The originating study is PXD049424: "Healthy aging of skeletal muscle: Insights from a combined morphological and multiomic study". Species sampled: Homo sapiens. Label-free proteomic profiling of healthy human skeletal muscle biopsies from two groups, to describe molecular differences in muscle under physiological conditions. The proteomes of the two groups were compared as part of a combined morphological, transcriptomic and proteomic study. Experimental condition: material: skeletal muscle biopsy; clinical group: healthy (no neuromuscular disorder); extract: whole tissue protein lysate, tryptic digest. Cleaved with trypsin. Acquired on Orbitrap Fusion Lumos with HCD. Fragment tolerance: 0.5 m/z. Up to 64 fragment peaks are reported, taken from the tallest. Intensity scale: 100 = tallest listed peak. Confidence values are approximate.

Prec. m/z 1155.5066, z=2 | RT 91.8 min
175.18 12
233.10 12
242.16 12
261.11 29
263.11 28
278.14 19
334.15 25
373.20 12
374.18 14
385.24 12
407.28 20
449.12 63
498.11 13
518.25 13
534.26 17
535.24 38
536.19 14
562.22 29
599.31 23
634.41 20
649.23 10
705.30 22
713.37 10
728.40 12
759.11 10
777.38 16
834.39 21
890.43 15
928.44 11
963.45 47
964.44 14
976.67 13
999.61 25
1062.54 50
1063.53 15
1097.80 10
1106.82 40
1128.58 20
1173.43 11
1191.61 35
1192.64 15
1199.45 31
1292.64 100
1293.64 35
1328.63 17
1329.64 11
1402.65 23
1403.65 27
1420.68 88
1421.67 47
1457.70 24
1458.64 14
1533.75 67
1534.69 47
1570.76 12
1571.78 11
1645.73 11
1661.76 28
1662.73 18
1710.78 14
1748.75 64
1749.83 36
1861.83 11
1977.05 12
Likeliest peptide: M[Oxidation]DADLSQLQTEVEEAVQECR - 90%
Chemical formula: C92H152N26O39S2; Calculated monoisotopic mass: 2309.0151 Da; Precursor error: -7.1 ppm; Protein match: Myosin-7 (MYH7, P12883); Protein positions: 1730-1749; Order not fixed by the main ion series: M1-D2
Assigned peaks: 175.18 is y1, 261.11 is y2-NH3, 263.11 is b2, 278.14 is y2, 334.15 is b3, 407.28 is y3, 449.12 is b4, 518.25 is y4-NH3, 534.26 is a5, 535.24 is y4, 536.19 is y4+i, 562.22 is b5, 634.41 is y5, 649.23 is b6, 705.30 is y6, 777.38 is b7, 834.39 is y7, 890.43 is b8, 963.45 is y8, 964.44 is y8+i, 1062.54 is y9, 1063.53 is y9+i, 1191.61 is y10, 1192.64 is y10+i, 1292.64 is y11, 1293.64 is y11+i, 1402.65 is y12-H2O, 1403.65 is y12-NH3, 1420.68 is y12, 1421.67 is y12+i, 1533.75 is y13, 1534.69 is y13+i, 1661.76 is y14, 1662.73 is y14+i, 1748.75 is y15, 1749.83 is y15+i, 1861.83 is y16, 1977.05 is y17